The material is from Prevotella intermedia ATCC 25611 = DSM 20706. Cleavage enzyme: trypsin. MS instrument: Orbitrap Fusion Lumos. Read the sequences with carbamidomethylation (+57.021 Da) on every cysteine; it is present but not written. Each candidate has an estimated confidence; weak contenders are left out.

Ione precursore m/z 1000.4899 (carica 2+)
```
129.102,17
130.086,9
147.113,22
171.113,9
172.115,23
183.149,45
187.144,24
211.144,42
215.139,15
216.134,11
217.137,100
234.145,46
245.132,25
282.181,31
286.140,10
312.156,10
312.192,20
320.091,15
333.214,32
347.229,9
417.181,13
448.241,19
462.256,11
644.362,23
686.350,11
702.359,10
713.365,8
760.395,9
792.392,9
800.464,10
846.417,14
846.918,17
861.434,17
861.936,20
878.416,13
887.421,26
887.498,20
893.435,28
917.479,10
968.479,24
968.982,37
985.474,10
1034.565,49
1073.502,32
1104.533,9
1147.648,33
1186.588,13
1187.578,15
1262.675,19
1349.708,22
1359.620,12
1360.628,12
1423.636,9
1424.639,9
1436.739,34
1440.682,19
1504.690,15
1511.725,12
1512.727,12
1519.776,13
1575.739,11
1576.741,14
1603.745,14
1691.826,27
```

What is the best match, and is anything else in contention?
TLPLAGGGM(+15.99)IWSNSHDLSK
Match confidence: good, 90%
Alternative assignments: -

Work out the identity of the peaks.
129.102 -> y1-H2O, 130.086 -> y1-NH3, 147.113 -> y1, 187.144 -> a2, 215.139 -> b2, 216.134 -> y2-H2O, 234.145 -> y2, 282.181 -> internal PLA, 312.192 -> b3, 347.229 -> y3, 462.256 -> y4, 686.350 -> y6, 861.434 -> y17-CH4SO++, 861.936 -> y17-CH4SO++ isotope, 887.421 -> y8, 893.435 -> y17++, 1073.502 -> y9, 1186.588 -> y10, 1440.682 -> y14-CH4SO, 1504.690 -> y14, 1511.725 -> y15-CH4SO, 1512.727 -> y15-CH4SO isotope, 1575.739 -> y15, 1576.741 -> y15 isotope

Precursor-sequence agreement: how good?
Since the calculated m/z is 1000.4989, the error works out to -9.0 ppm.

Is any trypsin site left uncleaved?
No, none.